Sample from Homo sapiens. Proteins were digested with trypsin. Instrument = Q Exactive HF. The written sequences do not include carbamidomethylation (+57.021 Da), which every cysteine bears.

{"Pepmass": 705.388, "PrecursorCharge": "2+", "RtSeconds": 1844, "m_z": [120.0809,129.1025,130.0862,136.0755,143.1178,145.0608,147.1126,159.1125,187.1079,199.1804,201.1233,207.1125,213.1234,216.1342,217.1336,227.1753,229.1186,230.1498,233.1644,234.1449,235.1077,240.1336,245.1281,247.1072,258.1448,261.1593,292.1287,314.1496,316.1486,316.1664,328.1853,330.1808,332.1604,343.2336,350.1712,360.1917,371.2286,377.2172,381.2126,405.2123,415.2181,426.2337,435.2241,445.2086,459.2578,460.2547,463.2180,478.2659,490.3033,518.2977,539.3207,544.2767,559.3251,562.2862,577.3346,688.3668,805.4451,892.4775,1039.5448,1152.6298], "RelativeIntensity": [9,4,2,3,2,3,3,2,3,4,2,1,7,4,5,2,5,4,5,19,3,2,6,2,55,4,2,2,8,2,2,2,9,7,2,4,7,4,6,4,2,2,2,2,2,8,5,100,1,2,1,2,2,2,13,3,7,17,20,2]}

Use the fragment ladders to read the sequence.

A neutral mass of 1408.761 Da follows from the precursor at m/z 705.388 with charge 2+.

y-ion ladder, read starting at the C-terminus, from H2O plus a proton (19.018):
y1 147.1126: +128.0948 = K
y2 234.1449: +87.0323 = S
y3 381.2126: +147.0677 = F
y4 478.2659: +97.0533 = P
y5 577.3346: +99.0687 = V
y7 805.4451: +228.1105 = possibly D + L/I, or E + V, or M + P
y8 892.4775: +87.0324 = S
y9 1039.5448: +147.0673 = F
y10 1152.6298: +113.0850 = L/I
From the last y ion to the whole peptide (MH+): 257.14 = possibly E + K, or R + T

Here is the b series, read from the N-terminus and starting from a proton (1.007):
b2 145.0608: +144.0535 = possibly G + S
b3 258.1448: +113.0840 = L/I
b4 371.2286: +113.0838 = L/I
b5 518.2977: +147.0691 = F

From these steps alone: <gap 144.0535>LLFS<gap 228.1105>VPFSK. Leu and Ile weigh the same, so both are written L.

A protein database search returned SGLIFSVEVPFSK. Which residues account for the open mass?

The gap of 144.0535 is SG, calculated 144.053.
The gap of 228.1105 is VE, calculated 228.111.
Peptide mass: 1408.760 Da (calculated).

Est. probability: 0.99
Peak labels: immonium F at 120.08 | y1-H2O at 129.10 | y1-NH3 at 130.09 | b2 at 145.06 | y1 at 147.11 | int. SV-CO at 159.11 | int. SV at 187.11 | int. LI-CO at 199.18 | int. VE-CO at 201.12 | int. FS-CO at 207.11 | y2-H2O at 216.13 | int. PF-CO at 217.13 | int. LI at 227.18 | int. VE at 229.12 | a3 at 230.15 | int. IF-CO at 233.16 | y2 at 234.14 | int. FS at 235.11 | b3-H2O at 240.13 | int. PF at 245.13 | b3 at 258.14 | int. IF at 261.16 | int. PFS-H2O at 314.15 | int. SVE at 316.15 | int. VEV at 328.19 | int. PFS at 332.16 | a4 at 343.23 | b4 at 371.23 | y3 at 381.21 | int. SVEV at 415.22 | y4-H2O at 460.25 | int. FSVE at 463.22 | y4 at 478.27 | a5 at 490.30 | b5 at 518.30 | y5-H2O at 559.33 | y5 at 577.33 | y6-H2O at 688.37 | y7 at 805.45 | y8 at 892.48 | y9 at 1039.54 | y10 at 1152.63